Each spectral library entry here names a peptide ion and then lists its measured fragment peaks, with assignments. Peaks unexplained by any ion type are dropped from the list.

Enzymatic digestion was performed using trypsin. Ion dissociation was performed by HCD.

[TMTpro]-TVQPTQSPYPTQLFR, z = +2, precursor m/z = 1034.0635
101.072	3	imm(Q)
120.081	3	imm(F)
171.113	4	internal-PT-CO
175.119	19	y1+
199.108	3	internal-PT
305.215	21	intact tag
309.156	7	internal-QPT-H2O
322.188	6	y2+
327.166	11	internal-QPT
378.267	9	a1+
406.262	54	b1+
414.200	3	internal-PTQS
435.272	5	y3+
440.252	6	internal-PTQL
477.336	9	a2+
487.320	11	b2-H2O+
505.331	43	b2+
563.327	5	y4+
605.395	16	a3+
615.379	3	b3-H2O+
633.390	74	b3+
664.381	3	y5+
674.314	4	internal-PTQSPY
744.405	8	y6-NH3+
761.430	23	y6+
772.897	3	y13-H2O++
831.493	6	b5+
924.498	4	y7+
931.553	3	a6+
959.548	11	b6+
1004.524	5	y8-NH3+
1021.548	33	y8+
1025.055	8	p-H2O++
1025.553	12	p-NH3++
1028.570	4	b7-H2O+
1046.582	11	b7+
1091.553	3	y9-NH3+
1108.580	20	y9+
1219.616	3	y10-NH3+
1236.641	9	y10+
1278.703	3	a9+
1306.697	8	b9+
1337.686	6	y11+
1416.730	4	y12-H2O+
1417.719	6	y12-NH3+
1434.739	100	y12+
1544.791	5	y13-H2O+
1545.771	11	y13-NH3+
1562.799	22	y13+
1661.866	19	y14+
P(correct): 0.99

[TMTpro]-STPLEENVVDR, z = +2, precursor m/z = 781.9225
102.055	5	imm(E)
112.087	7	imm(R-NH3)
157.109	3	y1-H2O+
158.093	7	y1-NH3+
175.119	100	y1+
183.150	3	internal-PL-CO
211.144	3	internal-PL
214.119	2	internal-NV
244.093	3	internal-EN
259.093	2	internal-EE
273.120	7	y2-NH3+
290.146	5	y2+
305.215	12	intact tag
340.187	6	internal-PLE
343.161	2	internal-ENV
355.125	3	internal-EEN-H2O
364.252	5	a1+
372.189	4	y3-NH3+
373.135	2	internal-EEN
389.215	6	y3+
392.247	26	b1+
465.300	7	a2+
469.230	6	internal-PLEE
475.284	7	b2-H2O+
488.283	7	y4+
493.295	27	b2+
583.273	6	internal-PLEEN
585.299	8	y5-NH3+
602.326	32	y5+
675.438	4	a4+
682.341	7	internal-PLEENV
703.432	17	b4+
713.358	2	y6-H2O+
731.369	24	y6+
772.918	7	p-H2O++
804.477	2	a5+
832.475	17	b5+
860.413	5	y7+
961.517	12	b6+
973.496	3	y8+
1053.522	4	y9-NH3+
1070.549	37	y9+
1075.560	13	b7+
1171.597	10	y10+
1174.631	5	b8+
P(correct): 0.99

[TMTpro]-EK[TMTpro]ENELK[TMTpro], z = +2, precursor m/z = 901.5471
305.215	54	intact tag
406.264	9	a1+
434.258	38	b1+
451.320	100	y1+
564.405	49	y2+
619.849	19	b5++
676.389	14	b6++
684.921	17	y6++
693.448	19	y3+
807.490	36	y4+
838.565	12	a2+
866.561	32	b2+
892.549	18	p-H2O++
918.520	12	y5-H2O+
936.532	23	y5+
967.603	12	a3+
995.603	43	b3+
1109.646	33	b4+
1210.699	20	a5+
1238.688	72	b5+
1323.780	21	a6+
1351.775	60	b6+
1368.837	24	y6+
P(correct): 0.90
Next best: [TMTpro]-EK[TMTpro]ENEIK[TMTpro] (0.10)

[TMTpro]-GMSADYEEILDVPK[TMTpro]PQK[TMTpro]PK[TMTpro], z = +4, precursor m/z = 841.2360
102.055	18	imm(E)
136.076	56	imm(Y)
229.118	3	internal-LD
231.098	3	internal-EE-CO
241.082	5	internal-EE-H2O
259.093	14	internal-EE
293.113	12	internal-YE
305.215	20	intact tag
342.202	7	internal-ILD
362.236	6	b1+
408.141	3	internal-DYE
422.156	6	internal-YEE
451.320	15	y1+
493.277	14	b2+
530.363	21	y2-H2O+
546.357	4	y4-NH3++
548.373	54	y2+
579.052	26	y7+++
580.308	12	b3+
603.397	33	y5++
612.075	18	y8+++
629.432	9	internal-VPK[TMTpro]
650.418	3	y9+++
651.347	19	b4+
658.421	10	internal-K[TMTpro]PQ
688.114	4	y10+++
744.456	6	internal-DVPK[TMTpro]
755.474	3	internal-PK[TMTpro]PQ
766.373	100	b5+
819.545	5	y6++
868.075	84	y7++
901.441	3	a6+
917.609	19	y8++
929.436	35	b6+
938.859	3	b17+++
975.122	17	y9++
980.677	8	y3+
1030.483	4	a7+
1031.664	12	y10++
1058.479	28	b7+
1079.079	5	b14++
1088.207	6	y11++
1159.523	4	a8+
1187.523	71	b8+
1205.788	44	y5+
1300.604	18	b9+
1413.688	6	b10+
1528.718	30	b11+
1627.783	10	b12+
P(correct): 0.99

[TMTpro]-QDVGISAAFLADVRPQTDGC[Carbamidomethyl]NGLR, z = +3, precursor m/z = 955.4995
112.087	6	imm(R-NH3)
120.081	14	imm(F)
158.093	4	y1-NH3+
175.119	46	y1+
305.215	18	intact tag
345.224	5	y3+
405.279	6	a1+
433.273	15	b1+
442.243	3	y4-NH3+
548.302	34	b2+
619.373	4	a3+
637.308	3	y11++
647.367	12	b3+
659.294	5	y6-NH3+
676.320	71	y6+
686.842	64	y12++
687.343	100	y12++ isotope
704.389	14	b4+
817.480	9	b5+
904.503	4	b6+
1046.581	10	b8+
1095.080	3	b18++
1117.508	21	y10+
1193.646	7	b9+
1372.674	8	y12+
1373.686	11	y12+ isotope
1492.799	10	b12+
2030.972	4	y19-NH3+
P(correct): 0.90